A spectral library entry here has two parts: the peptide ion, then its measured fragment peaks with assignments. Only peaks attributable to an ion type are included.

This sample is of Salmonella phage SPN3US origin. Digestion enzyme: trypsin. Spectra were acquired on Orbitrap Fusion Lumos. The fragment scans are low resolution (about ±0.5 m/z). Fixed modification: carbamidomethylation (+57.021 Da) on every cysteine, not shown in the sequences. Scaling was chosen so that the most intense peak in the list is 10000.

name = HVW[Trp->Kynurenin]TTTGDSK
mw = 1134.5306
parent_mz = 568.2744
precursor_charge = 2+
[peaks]
mz[129.19]=1446 [y1-H2O]
mz[147.08]=1686 [y1]
mz[209.23]=10000 [a2]
mz[234.17]=4525 [y2]
mz[237.17]=7115 [b2]
mz[349.26]=698 [y3]
mz[406.36]=984 [y4]
mz[409.30]=1203 [b3-H2O]
mz[427.27]=922 [b3]
mz[490.35]=794 [y5-NH3]
mz[507.29]=1488 [y5]
mz[559.34]=2299 [precursor-H2O 2+]
mz[608.37]=934 [y6]
mz[709.36]=1656 [y7]
mz[881.49]=718 [y8-H2O]
mz[882.47]=1907 [y8-NH3]
mz[899.51]=5956 [y8]
mz[900.45]=1140 [y8 M+1]
mz[902.47]=1602 [b8]
mz[998.54]=2556 [y9]
$$$$
Estimated confidence: 90%

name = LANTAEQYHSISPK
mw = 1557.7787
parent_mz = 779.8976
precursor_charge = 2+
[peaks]
mz[129.13]=5078 [y1-H2O]
mz[147.13]=3770 [y1]
mz[157.12]=5928 [a2]
mz[185.03]=9180 [b2]
mz[226.20]=3250 [y2-H2O]
mz[244.17]=10000 [y2]
mz[331.12]=6079 [y3]
mz[400.24]=4182 [b4]
mz[531.37]=4438 [y5]
mz[649.32]=2598 [b12-H2O 2+]
mz[668.33]=3118 [y6]
mz[723.54]=2502 [y13 2+]
mz[770.74]=3044 [precursor-H2O 2+]
mz[959.41]=2576 [y8]
mz[1088.57]=3298 [y9]
mz[1159.47]=4468 [y10]
$$$$
Estimated confidence: 99%